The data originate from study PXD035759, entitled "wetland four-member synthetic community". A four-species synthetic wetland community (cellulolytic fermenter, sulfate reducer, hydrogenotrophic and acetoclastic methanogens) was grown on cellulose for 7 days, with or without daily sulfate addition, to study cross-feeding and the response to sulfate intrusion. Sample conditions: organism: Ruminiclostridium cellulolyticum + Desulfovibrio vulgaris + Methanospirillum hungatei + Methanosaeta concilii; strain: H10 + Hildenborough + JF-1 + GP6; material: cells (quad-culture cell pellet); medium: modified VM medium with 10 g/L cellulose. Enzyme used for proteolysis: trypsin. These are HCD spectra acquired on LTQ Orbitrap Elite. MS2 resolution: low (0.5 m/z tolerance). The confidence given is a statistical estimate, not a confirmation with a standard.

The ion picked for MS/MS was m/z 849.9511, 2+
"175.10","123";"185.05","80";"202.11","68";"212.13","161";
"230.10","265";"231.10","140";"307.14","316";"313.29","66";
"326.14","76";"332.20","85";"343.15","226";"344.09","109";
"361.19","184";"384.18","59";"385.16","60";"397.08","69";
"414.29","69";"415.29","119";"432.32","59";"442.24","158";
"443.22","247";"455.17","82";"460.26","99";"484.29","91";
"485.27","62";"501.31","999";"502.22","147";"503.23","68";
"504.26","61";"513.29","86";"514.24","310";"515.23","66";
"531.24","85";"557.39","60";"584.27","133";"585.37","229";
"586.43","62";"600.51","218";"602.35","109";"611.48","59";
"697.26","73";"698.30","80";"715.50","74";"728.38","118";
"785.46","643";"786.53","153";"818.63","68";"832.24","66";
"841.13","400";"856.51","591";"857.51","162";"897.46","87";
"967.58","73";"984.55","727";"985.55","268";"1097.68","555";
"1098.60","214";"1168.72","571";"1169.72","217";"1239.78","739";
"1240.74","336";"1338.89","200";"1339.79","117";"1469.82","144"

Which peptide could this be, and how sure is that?
QTMVAALQAGQVPTQR 99%

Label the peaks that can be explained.
- 501.31: y4
- 1239.78: y12
- 984.55: y9
- 785.46: y7
- 856.51: y8
- 1168.72: y11
- 1097.68: y10
- 841.13: parent-18^2+
- 1240.74: y12 M+1
- 514.24: b5-17
- 985.55: y9 M+1
- 230.10: b2
- 443.22: b4-17
- 343.15: b3-18
- 600.51: y5
- 1169.72: y11 M+1
- 1098.60: y10 M+1
- 1338.89: y13
- 361.19: b3
- 857.51: y8 M+1
- 212.13: b2-18
- 442.24: b4-18
- 786.53: y7 M+1
- 502.22: y4 M+1
- 1469.82: y14
- 584.27: b6-18
- 175.10: y1
- 728.38: y6
- 1339.79: y13 M+1
- 602.35: b6
- 460.26: b4
- 484.29: y4-17
- 897.46: b9-17
- 513.29: b5-18
- 531.24: b5
- 698.30: b7-17
- 715.50: b7
- 967.58: y9-17
- 202.11: a2
- 515.23: b5-17 M+1
- 432.32: a4
- 611.48: y12-18^2+

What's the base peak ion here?
What appears at m/z 501.31 is y4, namely the last 4 residues (PTQR), charge 1+.

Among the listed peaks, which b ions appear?
b2, b3, b4, b5, b6 and b7.

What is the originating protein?
Endoglucanase F (celCCF, P37698, Ruminiclostridium cellulolyticum), residues 620 to 635.

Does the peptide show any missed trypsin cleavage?
None.